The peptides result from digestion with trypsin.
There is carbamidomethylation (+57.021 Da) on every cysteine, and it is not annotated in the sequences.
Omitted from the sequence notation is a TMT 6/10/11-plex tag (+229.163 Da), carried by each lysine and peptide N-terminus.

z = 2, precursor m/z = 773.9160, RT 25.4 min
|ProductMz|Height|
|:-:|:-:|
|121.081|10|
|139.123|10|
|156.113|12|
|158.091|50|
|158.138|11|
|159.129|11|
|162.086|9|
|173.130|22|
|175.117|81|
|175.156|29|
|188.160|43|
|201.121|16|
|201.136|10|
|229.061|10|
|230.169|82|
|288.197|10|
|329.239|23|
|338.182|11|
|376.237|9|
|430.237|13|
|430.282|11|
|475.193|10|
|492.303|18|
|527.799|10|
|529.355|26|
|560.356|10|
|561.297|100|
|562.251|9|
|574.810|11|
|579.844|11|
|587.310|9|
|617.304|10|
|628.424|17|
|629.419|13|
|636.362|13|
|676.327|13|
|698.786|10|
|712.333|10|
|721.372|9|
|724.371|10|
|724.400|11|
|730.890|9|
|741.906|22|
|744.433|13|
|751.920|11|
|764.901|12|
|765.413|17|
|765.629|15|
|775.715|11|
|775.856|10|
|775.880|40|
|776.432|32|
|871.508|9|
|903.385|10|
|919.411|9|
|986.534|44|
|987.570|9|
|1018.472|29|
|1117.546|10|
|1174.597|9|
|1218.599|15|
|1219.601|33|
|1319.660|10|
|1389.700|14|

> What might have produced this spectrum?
{"VTVVNEDGESIR": 0.99}

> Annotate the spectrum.
561.297 = y5, 230.169 = intact tag, 175.117 = y1, 158.091 = y1-NH3, 986.534 = b7, 1018.472 = y9, 529.355 = b3, 329.239 = b1, 765.413 = parent-NH3++, 628.424 = b4, 1218.599 = y11, 676.327 = y6, 764.901 = parent-H2O++, 430.282 = b2, 1117.546 = y10, 919.411 = y8, 871.508 = b6

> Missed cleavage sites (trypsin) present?
None were missed.

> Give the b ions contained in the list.
b1, b2, b3, b4, b6 and b7.

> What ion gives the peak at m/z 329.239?
m/z 329.239 is labelled b1, which refers to the first residue (V), charge 1+.